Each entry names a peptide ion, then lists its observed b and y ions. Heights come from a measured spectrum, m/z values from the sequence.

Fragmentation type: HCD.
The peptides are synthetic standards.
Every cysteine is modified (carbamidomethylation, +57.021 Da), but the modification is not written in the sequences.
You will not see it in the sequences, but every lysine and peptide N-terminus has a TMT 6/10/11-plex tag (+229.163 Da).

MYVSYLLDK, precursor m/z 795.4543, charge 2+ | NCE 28
  361.211 <25> (b1+)
  376.276 <100> (y1+)
  491.303 <24> (y2+)
  524.274 <27> (b2+)
  604.387 <22> (y3+)
  623.342 <24> (b3+)
  710.374 <24> (b4+)
  717.471 <16> (y4+)
  873.438 <14> (b5+)
  967.566 <27> (y6+)
  986.522 <21> (b6+)
  1066.635 <11> (y7+)
  1099.606 <11> (b7+)
  1214.633 <50> (b8+)
  1229.698 <18> (y8+)

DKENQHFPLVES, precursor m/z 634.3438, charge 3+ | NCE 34
  106.050 <4> (y1+)
  235.092 <2> (y2+)
  334.161 <2> (y3+)
  345.197 <5> (b1+)
  416.252 <3> (b3++)
  447.245 <3> (y4+)
  473.274 <9> (b4++)
  537.303 <79> (b5++)
  544.298 <6> (y5+)
  605.833 <100> (b6++)
  679.367 <42> (b7++)
  727.893 <5> (b8++)
  784.435 <5> (b9++)
  945.541 <1> (b4+)
  1073.599 <4> (b5+)

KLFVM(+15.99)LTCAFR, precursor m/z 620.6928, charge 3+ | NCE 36
  175.119 <49> (y1+)
  294.218 <34> (b1++)
  322.187 <4> (y2+)
  327.655 <1> (y5++)
  350.760 <46> (b2++)
  393.224 <6> (y3+)
  424.294 <100> (b3++)
  473.828 <60> (b4++)
  507.249 <1> (y8++)
  547.346 <25> (b5++)
  553.255 <21> (y4+)
  587.428 <8> (b1+)
  603.888 <12> (b6++)
  654.303 <24> (y5+)
  654.412 <8> (b7++)
  700.512 <3> (b2+)
  734.427 <8> (b8++)
  767.387 <25> (y6+)
  769.946 <5> (b9++)
  843.480 <3> (b10++)
  847.581 <9> (b3+)
  914.422 <8> (y7+)
  946.649 <6> (b4+)
  1013.491 <5> (y8+)
  1160.559 <3> (y9+)
  1273.643 <2> (y10+)

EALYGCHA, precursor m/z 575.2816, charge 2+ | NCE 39
  227.114 <82> (y2+)
  359.213 <28> (b1+)
  387.145 <9> (y3+)
  430.250 <59> (b2+)
  444.166 <11> (y4+)
  530.758 <2> (b7++)
  543.334 <100> (b3+)
  607.229 <4> (y5+)
  706.397 <49> (b4+)
  720.313 <2> (y6+)
  763.419 <68> (b5+)
  791.350 <2> (y7+)
  923.449 <44> (b6+)

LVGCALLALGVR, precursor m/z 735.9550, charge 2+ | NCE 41
  175.119 <71> (y1+)
  274.187 <5> (y2+)
  331.209 <14> (y3+)
  343.254 <100> (b1+)
  442.323 <31> (b2+)
  444.293 <12> (y4+)
  499.344 <12> (b3+)
  515.330 <12> (y5+)
  628.414 <9> (y6+)
  659.375 <31> (b4+)
  730.412 <74> (b5+)
  741.498 <9> (y7+)
  812.535 <12> (y8+)
  843.496 <68> (b6+)
  956.580 <25> (b7+)
  972.566 <7> (y9+)
  1027.617 <17> (b8+)
  1029.587 <44> (y10+)
  1128.656 <39> (y11+)
  1140.701 <3> (b9+)
  1197.723 <3> (b10+)